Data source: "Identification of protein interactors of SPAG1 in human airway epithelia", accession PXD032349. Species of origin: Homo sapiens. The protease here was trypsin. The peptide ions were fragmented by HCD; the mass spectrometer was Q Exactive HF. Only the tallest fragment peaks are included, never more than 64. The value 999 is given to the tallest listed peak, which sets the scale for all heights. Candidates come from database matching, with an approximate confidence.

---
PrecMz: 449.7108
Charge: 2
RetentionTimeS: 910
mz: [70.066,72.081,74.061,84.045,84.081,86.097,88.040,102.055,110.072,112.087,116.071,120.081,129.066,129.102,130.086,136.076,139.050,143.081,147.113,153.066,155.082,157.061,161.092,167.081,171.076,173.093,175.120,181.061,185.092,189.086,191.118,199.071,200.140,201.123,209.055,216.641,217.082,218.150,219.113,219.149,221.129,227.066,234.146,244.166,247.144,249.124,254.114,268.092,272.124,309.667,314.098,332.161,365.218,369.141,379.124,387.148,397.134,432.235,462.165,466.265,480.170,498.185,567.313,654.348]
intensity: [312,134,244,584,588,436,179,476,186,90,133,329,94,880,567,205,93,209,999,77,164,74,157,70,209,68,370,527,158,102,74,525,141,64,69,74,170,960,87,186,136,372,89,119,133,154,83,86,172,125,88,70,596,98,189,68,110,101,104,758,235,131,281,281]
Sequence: EDSTTFAK, 99%
Modified residues: none; Monoisotopic mass: 897.4080 Da; Intensity explained: 55%; Protein: LIM domain only protein 7 (LMO7, Q8WWI1); Protein positions: 845-852
Fragment matches: 74.061 (Imm-T), 84.045 (Imm-E-18), 84.081 (Imm-K-17), 88.040 (Imm-D), 102.055 (a(1)), 120.081 (Imm-F), 129.102 (y(1)-18), 130.086 (y(1)-17), 147.113 (y(1)), 200.140 (y(2)-18), 201.123 (y(2)-17), 217.082 (a(2)), 218.150 (y(2)), 227.066 (b(2)-18), 314.098 (b(3)-18), 365.218 (y(3)), 466.265 (y(4)), 567.313 (y(5)), 654.348 (y(6))